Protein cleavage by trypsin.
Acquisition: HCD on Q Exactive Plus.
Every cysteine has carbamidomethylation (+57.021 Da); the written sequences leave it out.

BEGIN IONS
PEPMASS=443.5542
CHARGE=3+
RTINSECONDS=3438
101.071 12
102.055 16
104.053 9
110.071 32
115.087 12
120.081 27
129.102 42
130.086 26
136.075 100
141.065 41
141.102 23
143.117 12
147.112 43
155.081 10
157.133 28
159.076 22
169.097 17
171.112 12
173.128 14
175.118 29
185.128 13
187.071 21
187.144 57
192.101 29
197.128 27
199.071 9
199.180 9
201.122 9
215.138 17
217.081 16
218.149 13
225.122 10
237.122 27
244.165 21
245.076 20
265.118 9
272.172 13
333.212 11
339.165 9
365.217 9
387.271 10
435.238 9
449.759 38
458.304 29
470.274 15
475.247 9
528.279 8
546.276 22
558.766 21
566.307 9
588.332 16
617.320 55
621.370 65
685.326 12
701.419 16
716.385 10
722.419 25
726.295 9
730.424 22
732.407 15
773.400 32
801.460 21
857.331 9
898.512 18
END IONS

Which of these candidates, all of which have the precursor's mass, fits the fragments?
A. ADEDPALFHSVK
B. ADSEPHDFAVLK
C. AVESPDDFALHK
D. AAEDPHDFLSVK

A, ADEDPALFHSVK. Matched b and y ions stand at 8 for A, 3 for B, 2 for C and 2 for D.

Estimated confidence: 99%
Annotated peaks:
| m/z | ion |
|---|---|
| 102.055 | Imm-E |
| 110.071 | Imm-H |
| 120.081 | Imm-F |
| 129.102 | y1-H2O |
| 130.086 | y1-NH3 |
| 147.112 | y1 |
| 159.076 | a2 |
| 187.071 | b2 |
| 333.212 | y3 |
| 449.759 | y8^2+ |
| 470.274 | y4 |
| 566.307 | internal PALFH |
| 730.424 | y6 |
| 801.460 | y7 |
| 898.512 | y8 |